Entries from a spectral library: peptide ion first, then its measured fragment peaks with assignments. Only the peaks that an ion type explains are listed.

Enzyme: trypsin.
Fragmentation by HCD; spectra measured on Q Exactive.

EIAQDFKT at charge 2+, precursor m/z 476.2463
74.061 23 imm. T
84.045 14 imm. E-H2O
84.082 28 imm. K-NH3
86.097 100 imm. L/I
88.040 5 imm. D
101.072 15 imm. Q
102.056 17 a1
120.066 17 y1
120.082 33 imm. F
215.140 58 a2
225.124 11 b2-H2O
243.135 10 b2
248.162 19 y2
296.162 10 b3-H2O
310.657 6 y5-H2O 2+
313.189 7 internal-IAQ
315.131 16 internal-AQD
319.663 5 y5 2+
346.668 9 y6-NH3 2+
355.181 6 y6 2+
395.230 12 y3
462.200 5 internal-AQDF
510.258 21 y4
539.245 8 b5-H2O
621.289 11 y5-NH3
638.318 11 y5
709.354 30 y6
ID confidence: very high, 99%